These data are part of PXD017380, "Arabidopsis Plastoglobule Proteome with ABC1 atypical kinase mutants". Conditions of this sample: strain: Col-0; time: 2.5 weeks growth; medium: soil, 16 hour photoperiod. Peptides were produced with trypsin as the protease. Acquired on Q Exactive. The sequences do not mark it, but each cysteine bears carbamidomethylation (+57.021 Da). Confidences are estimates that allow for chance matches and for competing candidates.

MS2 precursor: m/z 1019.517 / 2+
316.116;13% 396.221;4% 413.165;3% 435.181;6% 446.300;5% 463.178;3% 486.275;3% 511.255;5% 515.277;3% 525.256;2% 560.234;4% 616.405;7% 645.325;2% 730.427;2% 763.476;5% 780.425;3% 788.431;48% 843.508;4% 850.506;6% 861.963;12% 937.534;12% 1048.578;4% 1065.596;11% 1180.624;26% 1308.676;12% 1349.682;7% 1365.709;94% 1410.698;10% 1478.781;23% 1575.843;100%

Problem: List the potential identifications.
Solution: EADFPIGQDQSSFGLSLVK
Conf.: almost certain, 99%

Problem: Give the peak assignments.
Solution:
316.12 b3
446.30 y4
463.18 b4
511.26 int(PIGQD)
560.23 b5
616.41 y6
763.48 y7
788.43 y15 2+
850.51 y8
861.96 y16 2+
937.53 y9
1048.58 y10-NH3
1065.60 y10
1180.62 y11
1308.68 y12
1365.71 y13
1478.78 y14
1575.84 y15

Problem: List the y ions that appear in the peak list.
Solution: y4, y6, y7, y8, y9, y10, y11, y12, y13, y14, y15 and y16.

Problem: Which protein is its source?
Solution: Translocase of chloroplast 159, chloroplastic (TOC159, O81283), residues 1408 to 1426 (shared; other genes: 4).

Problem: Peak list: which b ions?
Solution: b3, b4 and b5.